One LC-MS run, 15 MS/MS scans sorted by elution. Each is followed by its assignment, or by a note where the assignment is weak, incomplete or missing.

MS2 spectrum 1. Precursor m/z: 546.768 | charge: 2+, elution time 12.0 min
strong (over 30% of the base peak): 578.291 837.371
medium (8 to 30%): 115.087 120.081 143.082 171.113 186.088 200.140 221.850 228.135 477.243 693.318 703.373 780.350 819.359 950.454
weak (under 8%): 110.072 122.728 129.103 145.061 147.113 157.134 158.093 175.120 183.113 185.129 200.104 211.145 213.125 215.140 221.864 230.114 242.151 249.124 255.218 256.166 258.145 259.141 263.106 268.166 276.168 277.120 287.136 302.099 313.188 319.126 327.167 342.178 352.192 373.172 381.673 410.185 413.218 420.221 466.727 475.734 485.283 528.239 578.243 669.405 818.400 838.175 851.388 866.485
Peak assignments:
- 175.120: y1 +R
- 276.168: y2 +T
- 420.221: y4 +GS
- 477.243: y5 +G
- 578.291: y6 +T
- 693.318: y7 +D
- 780.350: y8 +S
- 837.371: y9 +G
- 950.454: y10 +L
- 475.734: y10++
- 143.082: b2 +AA
- 256.166: b3 +L
- 313.188: b4 +G
- 158.093: y1-NH3
- 259.141: y2-NH3
- 381.673: y8-H2O++
- 819.359: y9-H2O
- 410.185: y9-H2O++
- 466.727: y10-H2O++
- 115.087: a2
- 145.061: internal GS
- 157.134: internal AL-CO
- 171.113: internal LG
- 185.129: internal AL
- 242.151: internal ALG
- 258.145: internal LGS
- 373.172: internal LGSD
Proposed sequence: AALGSDTGGSTR
Conf.: 0.99

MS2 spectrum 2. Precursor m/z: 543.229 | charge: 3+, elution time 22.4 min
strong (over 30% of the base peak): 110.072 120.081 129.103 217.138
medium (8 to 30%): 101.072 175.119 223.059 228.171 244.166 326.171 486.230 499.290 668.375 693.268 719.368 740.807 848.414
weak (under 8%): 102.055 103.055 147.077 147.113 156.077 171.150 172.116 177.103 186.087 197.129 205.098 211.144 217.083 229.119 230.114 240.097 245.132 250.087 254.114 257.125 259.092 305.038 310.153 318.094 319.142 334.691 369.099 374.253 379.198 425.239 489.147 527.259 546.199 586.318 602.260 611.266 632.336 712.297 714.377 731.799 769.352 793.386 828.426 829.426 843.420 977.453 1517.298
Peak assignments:
- 175.119: y1 +R
- 374.253: y3 +AK
- 632.336: y5 +EE
- 719.368: y6 +S
- 848.414: y7 +E
- 977.453: y8 +E
- 611.266: y10++ +DE
- 712.297: y12++ +SD
- 740.807: y13++ +G
- 205.098: b2 +FG
- 602.260: y10-H2O++
- 731.799: y13-H2O++
- 177.103: a2
- 318.094: internal SDD
- 489.147: internal DDEE
- 102.055: imm(E)
- 120.081: imm(F)
Proposed sequence: FGSDDEEESEEAKR
Conf.: 0.99

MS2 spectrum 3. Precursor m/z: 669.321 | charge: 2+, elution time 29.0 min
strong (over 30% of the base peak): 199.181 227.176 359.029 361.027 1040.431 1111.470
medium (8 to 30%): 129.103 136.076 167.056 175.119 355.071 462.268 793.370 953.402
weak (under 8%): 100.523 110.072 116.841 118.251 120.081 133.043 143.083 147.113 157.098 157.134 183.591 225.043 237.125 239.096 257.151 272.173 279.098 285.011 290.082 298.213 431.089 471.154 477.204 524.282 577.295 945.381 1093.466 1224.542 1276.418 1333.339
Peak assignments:
- 175.119: y1 +R
- 462.268: y4 +TSV
- 577.295: y5 +D
- 793.370: y7 +SE
- 953.402: y8 +C(+57.02)
- 477.204: y8++
- 1040.431: y9 +S
- 1111.470: y10 +A
- 227.176: b2 +II
- 298.213: b3 +A
- 1093.466: y10-H2O
- 199.181: a2
- 133.043: imm(C(cam))
Proposed sequence: IIASC(+57.02)SEDTSVR
Conf.: 0.99

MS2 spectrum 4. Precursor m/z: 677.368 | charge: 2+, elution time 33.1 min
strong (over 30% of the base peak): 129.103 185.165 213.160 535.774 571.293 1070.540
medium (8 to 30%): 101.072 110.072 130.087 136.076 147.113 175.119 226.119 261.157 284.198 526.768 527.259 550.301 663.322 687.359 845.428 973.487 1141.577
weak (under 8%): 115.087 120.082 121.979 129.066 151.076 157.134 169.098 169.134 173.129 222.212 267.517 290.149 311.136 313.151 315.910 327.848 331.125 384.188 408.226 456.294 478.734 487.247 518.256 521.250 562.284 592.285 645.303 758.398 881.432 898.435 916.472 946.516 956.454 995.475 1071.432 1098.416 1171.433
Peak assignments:
- 147.113: y1 +K
- 261.157: y2 +N
- 408.226: y3 +F
- 550.301: y5 +AA
- 687.359: y6 +H
- 758.398: y7 +A
- 845.428: y8 +S
- 973.487: y9 +Q
- 487.247: y9++
- 1070.540: y10 +P
- 535.774: y10++
- 1141.577: y11 +A
- 571.293: y11++
- 213.160: b2 +IV
- 284.198: b3 +A
- 946.516: b10
- 129.103: y1-H2O
- 130.087: y1-NH3
- 956.454: y9-NH3
- 478.734: y9-NH3++
- 526.768: y10-H2O++
- 527.259: y10-NH3++
- 562.284: y11-H2O++
- 185.165: a2
- 169.098: internal AP
- 226.119: internal PQ
- 290.149: internal AAF
- 313.151: internal PQS
- 384.188: internal APQS
- 521.250: internal PQSAH
- 592.285: internal PQSAHA
- 101.072: imm(Q)
- 110.072: imm(H)
- 120.082: imm(F)
Proposed sequence: IVAPQSAHAAFNK
Conf.: 0.99

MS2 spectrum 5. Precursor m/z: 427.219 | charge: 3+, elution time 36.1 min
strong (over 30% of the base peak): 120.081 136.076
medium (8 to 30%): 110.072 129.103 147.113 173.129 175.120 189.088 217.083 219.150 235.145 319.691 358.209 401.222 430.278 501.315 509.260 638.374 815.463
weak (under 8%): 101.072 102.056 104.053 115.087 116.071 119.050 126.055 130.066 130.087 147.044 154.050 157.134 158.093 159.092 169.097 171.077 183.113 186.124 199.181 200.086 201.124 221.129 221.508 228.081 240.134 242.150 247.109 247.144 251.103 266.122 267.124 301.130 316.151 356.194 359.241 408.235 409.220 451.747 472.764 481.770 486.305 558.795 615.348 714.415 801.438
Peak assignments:
- 175.120: y1 +R
- 359.241: y3 +AL
- 430.278: y4 +A
- 501.315: y5 +A
- 638.374: y6 +H
- 319.691: y6++
- 801.438: y7 +Y
- 401.222: y7++
- 451.747: y8++ +T
- 509.260: y9++ +D
- 558.795: y10++ +V
- 158.093: y1-NH3
- 235.145: a2
- 189.088: internal DT-CO
- 217.083: internal DT
- 301.130: internal YH
- 316.151: internal VDT
- 110.072: imm(H)
- 136.076: imm(Y)
Proposed sequence: YVDTYHAAALR
Conf.: 0.99

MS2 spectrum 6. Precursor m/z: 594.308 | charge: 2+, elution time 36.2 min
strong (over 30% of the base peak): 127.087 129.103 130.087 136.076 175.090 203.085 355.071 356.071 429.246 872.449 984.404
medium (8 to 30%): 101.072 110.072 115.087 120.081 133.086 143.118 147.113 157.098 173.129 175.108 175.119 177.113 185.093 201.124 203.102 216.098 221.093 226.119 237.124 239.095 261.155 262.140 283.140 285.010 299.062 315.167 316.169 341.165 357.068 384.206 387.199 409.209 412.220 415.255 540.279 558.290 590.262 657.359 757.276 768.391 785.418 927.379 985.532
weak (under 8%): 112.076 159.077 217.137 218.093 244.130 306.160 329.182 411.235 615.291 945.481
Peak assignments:
- 147.113: y1 +K
- 261.155: y2 +N
- 429.246: y4 +PA
- 558.290: y5 +E
- 657.359: y6 +V
- 329.182: y6++
- 785.418: y7 +Q
- 872.449: y8 +S
- 985.532: y9 +L
- 203.085: b2 +AM
- 316.169: b3 +L
- 129.103: y1-H2O
- 130.087: y1-NH3
- 244.130: y2-NH3
- 315.167: y3-NH3
- 411.235: y4-H2O
- 412.220: y4-NH3
- 540.279: y5-H2O
- 768.391: y7-NH3
- 384.206: y7-H2O++
- 175.090: a2
- 283.140: internal PAN
- 101.072: imm(Q)
Proposed sequence: AMLSQVEPANK
Conf.: 0.99

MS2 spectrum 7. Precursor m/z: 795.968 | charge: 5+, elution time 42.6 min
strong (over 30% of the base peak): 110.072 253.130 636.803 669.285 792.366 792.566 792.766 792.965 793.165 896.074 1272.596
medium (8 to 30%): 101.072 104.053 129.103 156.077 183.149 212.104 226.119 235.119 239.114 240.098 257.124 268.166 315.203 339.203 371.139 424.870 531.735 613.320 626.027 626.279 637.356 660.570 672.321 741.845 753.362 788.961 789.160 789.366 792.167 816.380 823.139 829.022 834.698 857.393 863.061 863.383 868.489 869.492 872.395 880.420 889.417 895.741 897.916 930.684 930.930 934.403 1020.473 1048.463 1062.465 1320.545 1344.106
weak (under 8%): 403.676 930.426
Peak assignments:
- 156.077: y1 +H
- 253.130: y2 +P
- 669.285: y6
- 403.676: y7++ +H
- 934.403: y9 +AG
- 1062.465: y11 +GA
- 531.735: y11++
- 1272.596: y13 +PL
- 636.803: y13++
- 424.870: y13+++
- 672.321: y14++ +A
- 257.124: b2 +QQ
- 235.119: y2-H2O
- 239.114: b2-H2O
- 240.098: b2-NH3
- 371.139: b3-NH3
- 1320.545: b11-NH3
- 101.072: a1
- 792.167: precursor-H2O^5
- 792.366: precursor-NH3^5
- 212.104: internal GGP
- 268.166: internal PGL
- 339.203: internal PGLA
- 104.053: imm(M)
- 110.072: imm(H)
- 792.566: precursor-NH3^5 13C
- 792.766: precursor-NH3^5 13C2
- 792.965: precursor-NH3^5 13C3
Proposed sequence: QQMEQQQHGQNPQQAHQHSGGPGLAPLGAAGHPGMMPH via the M+1 peak
Conf.: 0.55
Not ruled out: none of these - 0.45

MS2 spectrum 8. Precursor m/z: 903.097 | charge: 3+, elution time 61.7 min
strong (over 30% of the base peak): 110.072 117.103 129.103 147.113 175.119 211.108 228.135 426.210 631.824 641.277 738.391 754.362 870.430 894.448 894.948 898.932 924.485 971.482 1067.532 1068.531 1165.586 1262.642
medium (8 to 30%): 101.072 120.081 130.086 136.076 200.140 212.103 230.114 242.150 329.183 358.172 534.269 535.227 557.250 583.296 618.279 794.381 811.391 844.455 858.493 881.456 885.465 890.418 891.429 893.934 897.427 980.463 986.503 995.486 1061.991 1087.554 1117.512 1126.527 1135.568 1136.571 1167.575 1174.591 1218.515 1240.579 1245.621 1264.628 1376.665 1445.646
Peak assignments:
- 426.210: y4
- 557.250: y5 +M
- 971.482: y9
- 1068.531: y10 +P
- 1165.586: y11 +P
- 583.296: y11++
- 1262.642: y12 +P
- 631.824: y12++
- 898.932: y17++
- 980.463: y18++ +Y
- 1061.991: y19++ +Y
- 1240.579: y22++ +TQQ
- 228.135: b2 +VQ
- 329.183: b3 +T
- 1445.646: b12
- 1245.621: y12-NH3
- 890.418: y17-NH3++
- 1117.512: y20-NH3++
- 211.108: b2-NH3
- 200.140: a2
- 897.427: precursor-NH3+++
- 212.103: internal NP
- 230.114: internal QT
- 358.172: internal QTQ
- 535.227: internal PHGEN
- 101.072: imm(Q)
- 110.072: imm(H)
- 120.081: imm(F)
- 136.076: imm(Y)
Proposed sequence: VQTQQYYPHGENPPPPGFIMHGNV
Conf.: 0.99

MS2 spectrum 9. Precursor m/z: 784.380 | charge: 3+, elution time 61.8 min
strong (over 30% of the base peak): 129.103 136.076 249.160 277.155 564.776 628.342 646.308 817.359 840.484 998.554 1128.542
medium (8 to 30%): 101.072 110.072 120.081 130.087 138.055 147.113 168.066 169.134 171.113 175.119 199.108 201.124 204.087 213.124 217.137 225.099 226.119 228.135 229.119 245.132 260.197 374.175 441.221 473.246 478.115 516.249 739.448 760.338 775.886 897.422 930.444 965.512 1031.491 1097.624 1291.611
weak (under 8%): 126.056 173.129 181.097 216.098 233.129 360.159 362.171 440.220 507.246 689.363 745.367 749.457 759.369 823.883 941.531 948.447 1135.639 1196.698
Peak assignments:
- 175.119: y1 +R
- 759.369: y13++
- 823.883: y14++ +E
- 897.422: y15++ +F
- 229.119: b2 +ID
- 1031.491: b18++
- 201.124: a2
- 110.072: imm(H)
- 120.081: imm(F)
- 136.076: imm(Y)
Proposed sequence: IDLNTFEFNKPSPYGSNHNR via the M+1 peak
Conf.: 0.90

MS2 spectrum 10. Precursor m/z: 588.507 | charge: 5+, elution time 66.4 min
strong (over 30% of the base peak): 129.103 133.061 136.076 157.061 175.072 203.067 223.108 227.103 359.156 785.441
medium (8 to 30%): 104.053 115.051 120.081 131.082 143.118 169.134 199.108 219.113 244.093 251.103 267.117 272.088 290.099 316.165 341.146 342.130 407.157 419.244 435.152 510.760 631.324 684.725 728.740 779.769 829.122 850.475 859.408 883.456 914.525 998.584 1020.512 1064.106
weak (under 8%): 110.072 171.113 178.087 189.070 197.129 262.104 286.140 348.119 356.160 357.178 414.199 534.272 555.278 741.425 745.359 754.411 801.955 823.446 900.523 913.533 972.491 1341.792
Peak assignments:
- 133.061: y1 +N
- 262.104: y2 +E
- 359.156: y3 +P
- 555.278: y5 +PV
- 754.411: y7 +AK
- 883.456: y8 +E
- 1020.512: y9 +H
- 510.760: y9++
- 801.955: y14++
- 850.475: y15++ +P
- 914.525: y16++ +K
- 728.740: y19+++ +DQI
- 785.441: y21+++ +GL
- 829.122: y22+++ +M
- 203.067: b2 +SD
- 290.099: b3 +S
- 115.051: y1-H2O
- 244.093: y2-H2O
- 341.146: y3-H2O
- 342.130: y3-NH3
- 272.088: b3-H2O
- 435.152: b4-H2O
- 175.072: a2
- 143.118: internal GL-CO
- 169.134: internal PV-CO
- 171.113: internal GL
- 189.070: internal MG
- 197.129: internal PV
- 199.108: internal PE-CO
- 223.108: internal SY-CO
- 227.103: internal PE
- 251.103: internal SY
- 286.140: internal GLD
- 357.178: internal LDQ
- 414.199: internal GLDQ
- 104.053: imm(M)
- 110.072: imm(H)
- 136.076: imm(Y)
Proposed sequence: SDSYMGLDQIKPLKLEVHEAKPVPEN via the M+1 peak
Conf.: 0.90
Probably co-isolated: NPEISHLLNNPDIMR, 3+, precursor 588.30. Ions: y3 419.244, y4 534.272, y5 631.324, y7 859.408, y8 972.491

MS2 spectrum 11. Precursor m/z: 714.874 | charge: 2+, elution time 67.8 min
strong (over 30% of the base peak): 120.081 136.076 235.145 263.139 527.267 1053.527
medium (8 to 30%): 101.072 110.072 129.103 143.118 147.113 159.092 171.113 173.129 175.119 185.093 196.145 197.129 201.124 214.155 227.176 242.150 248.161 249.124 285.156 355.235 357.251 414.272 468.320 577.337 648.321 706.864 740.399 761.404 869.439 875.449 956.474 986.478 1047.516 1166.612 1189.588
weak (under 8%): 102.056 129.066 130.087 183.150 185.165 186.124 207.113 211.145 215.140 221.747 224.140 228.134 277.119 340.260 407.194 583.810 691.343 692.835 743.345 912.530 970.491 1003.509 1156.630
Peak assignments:
- 147.113: y1 +K
- 357.251: y3 +PL
- 414.272: y4 +G
- 577.337: y5 +Y
- 740.399: y6 +Y
- 869.439: y7 +E
- 956.474: y8 +S
- 1053.527: y9 +P
- 527.267: y9++
- 1166.612: y10 +L
- 583.810: y10++
- 263.139: b2 +YV
- 129.103: y1-H2O
- 130.087: y1-NH3
- 235.145: a2
- 183.150: internal LP-CO
- 185.093: internal PS
- 211.145: internal LP
- 102.056: imm(E)
- 136.076: imm(Y)
Proposed sequence: YVLPSEYYGPLK
Conf.: 0.99

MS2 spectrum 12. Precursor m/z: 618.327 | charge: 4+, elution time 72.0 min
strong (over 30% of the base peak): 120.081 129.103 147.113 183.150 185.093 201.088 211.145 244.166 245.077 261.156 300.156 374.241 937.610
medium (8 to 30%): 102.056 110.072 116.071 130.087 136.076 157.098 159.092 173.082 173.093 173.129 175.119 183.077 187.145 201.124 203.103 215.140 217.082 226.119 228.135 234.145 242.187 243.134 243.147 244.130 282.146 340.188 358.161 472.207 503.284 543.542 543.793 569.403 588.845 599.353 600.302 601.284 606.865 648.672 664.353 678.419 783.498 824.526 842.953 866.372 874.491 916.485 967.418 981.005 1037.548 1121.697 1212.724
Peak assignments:
- 147.113: y1 +K
- 234.145: y2 +S
- 664.353: y6
- 874.491: y8 +PI
- 1212.724: y11 +PLK
- 606.865: y11++
- 842.953: y15++
- 916.485: y16++ +F
- 981.005: y17++ +E
- 1037.548: y18++ +L
- 543.542: y19++++ +P
- 201.088: b2 +EA
- 300.156: b3 +V
- 129.103: y1-H2O
- 130.087: y1-NH3
- 183.077: b2-H2O
- 282.146: b3-H2O
- 102.056: a1
- 173.093: a2
- 340.188: internal PLE
- 110.072: imm(H)
- 120.081: imm(F)
- 136.076: imm(Y)
- 543.793: y19++++ 13C
Proposed sequence: EAVPLEFGDYHPLKPITVTESK
Conf.: 0.99

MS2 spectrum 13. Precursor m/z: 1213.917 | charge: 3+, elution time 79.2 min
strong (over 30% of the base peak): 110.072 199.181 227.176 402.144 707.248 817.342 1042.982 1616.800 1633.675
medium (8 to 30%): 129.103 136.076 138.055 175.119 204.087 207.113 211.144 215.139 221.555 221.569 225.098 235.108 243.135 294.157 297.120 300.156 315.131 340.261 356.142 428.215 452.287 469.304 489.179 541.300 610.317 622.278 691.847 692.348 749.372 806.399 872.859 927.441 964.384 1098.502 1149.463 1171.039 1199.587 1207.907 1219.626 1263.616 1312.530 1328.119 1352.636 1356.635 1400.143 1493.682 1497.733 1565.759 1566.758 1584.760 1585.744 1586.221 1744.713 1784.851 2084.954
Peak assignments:
- 402.144: y3 +HMD
- 489.179: y4 +S
- 707.248: y6 +SM
- 964.384: y9 +SGI
- 1149.463: y11 +GQ
- 1312.530: y12 +Y
- 1633.675: y15 +PSH
- 817.342: y15++
- 2084.954: y19
- 1042.982: y19++
- 1171.039: y22++ +GAQ
- 1328.119: y26++
- 1356.635: y27++ +G
- 1400.143: y28++ +S
- 227.176: b2 +LL
- 340.261: b3 +L
- 469.304: b4 +E
- 1744.713: y16-NH3
- 872.859: y16-NH3++
- 1098.502: y20-NH3++
- 1566.758: b32-H2O++
- 199.181: a2
- 1207.907: precursor-NH3+++
- 211.144: internal PL
- 215.139: internal LE-CO
- 225.098: internal SH
- 243.135: internal LE
- 297.120: internal EGQ-H2O
- 300.156: internal LEG
- 315.131: internal EGQ
- 356.142: internal MSH
- 428.215: internal LEGQ
- 452.287: internal QPLL
- 110.072: imm(H)
- 136.076: imm(Y)
Proposed sequence: LLLEGQGESGGGSLGAQPLLQPSHYGQSGISMSHMD via the M+1 peak
Conf.: 0.90

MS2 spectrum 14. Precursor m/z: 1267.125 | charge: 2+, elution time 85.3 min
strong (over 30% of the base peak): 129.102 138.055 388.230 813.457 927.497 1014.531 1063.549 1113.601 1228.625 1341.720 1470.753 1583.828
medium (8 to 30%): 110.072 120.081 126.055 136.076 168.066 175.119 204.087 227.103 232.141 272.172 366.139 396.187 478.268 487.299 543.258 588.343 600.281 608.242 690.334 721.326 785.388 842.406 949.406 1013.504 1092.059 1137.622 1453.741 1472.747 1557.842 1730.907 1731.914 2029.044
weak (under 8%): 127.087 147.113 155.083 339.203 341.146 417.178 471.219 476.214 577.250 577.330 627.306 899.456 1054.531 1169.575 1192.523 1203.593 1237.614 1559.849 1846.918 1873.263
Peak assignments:
- 175.119: y1 +R
- 232.141: y2 +G
- 388.230: y4 +GV
- 487.299: y5 +V
- 588.343: y6 +T
- 813.457: y8 +PQ
- 927.497: y9 +N
- 1014.531: y10 +S
- 1113.601: y11 +V
- 1228.625: y12 +D
- 1341.720: y13 +I
- 1470.753: y14 +E
- 1583.828: y15 +L
- 1730.907: y16 +F
- 2029.044: y19 +PSN
- 1063.549: y20++ +P
- 1092.059: y21++ +G
- 949.406: b9
- 1453.741: y14-NH3
- 127.087: internal GP-CO
- 155.083: internal GP
- 396.187: internal PPSN
- 543.258: internal PPSNF
- 120.081: imm(F)
- 136.076: imm(Y)
- 1731.914: y16 13C
Proposed sequence: DAYGPPSNFLEIDVSNPQTVGVGR via the M+1 peak
Conf.: 0.90

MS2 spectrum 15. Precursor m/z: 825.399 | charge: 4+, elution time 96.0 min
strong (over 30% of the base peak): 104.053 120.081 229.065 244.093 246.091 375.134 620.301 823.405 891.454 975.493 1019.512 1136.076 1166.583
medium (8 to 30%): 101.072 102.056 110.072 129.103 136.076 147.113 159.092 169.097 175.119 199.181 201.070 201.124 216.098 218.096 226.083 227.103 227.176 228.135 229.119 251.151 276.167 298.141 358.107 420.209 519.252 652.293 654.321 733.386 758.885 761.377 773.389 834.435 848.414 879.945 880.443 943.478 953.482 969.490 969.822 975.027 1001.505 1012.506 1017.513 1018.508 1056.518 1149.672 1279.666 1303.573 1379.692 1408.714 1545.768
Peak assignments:
- 175.119: y1 +R
- 276.167: y2 +T
- 519.252: y4 +NE
- 620.301: y5 +T
- 733.386: y6 +L
- 834.435: y7 +T
- 891.454: y8 +G
- 1019.512: y9 +Q
- 1166.583: y10 +F
- 1279.666: y11 +I
- 1408.714: y12 +E
- 1545.768: y13 +H
- 773.389: y13++
- 1136.076: y19++
- 975.493: y25+++
- 1018.508: y26+++ +E
- 1056.518: y27+++ +N
- 246.091: b2 +MN
- 375.134: b3 +E
- 1001.505: y9-H2O
- 229.065: b2-NH3
- 358.107: b3-NH3
- 218.096: a2
- 169.097: internal PA
- 216.098: internal TN
- 226.083: internal NE-H2O
- 227.103: internal EP
- 244.093: internal NE
- 298.141: internal EPA
- 654.321: internal PAENNK
- 101.072: imm(Q)
- 102.056: imm(E)
- 104.053: imm(M)
- 110.072: imm(H)
- 120.081: imm(F)
- 159.092: imm(W)
Proposed sequence: MNEPAENNKPELTWVHEIFQGTLTNETR
Conf.: 0.99

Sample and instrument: Origin (species): Homo sapiens. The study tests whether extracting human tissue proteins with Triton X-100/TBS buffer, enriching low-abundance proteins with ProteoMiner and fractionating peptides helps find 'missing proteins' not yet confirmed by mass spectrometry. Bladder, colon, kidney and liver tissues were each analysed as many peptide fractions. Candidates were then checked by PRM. These are HCD spectra.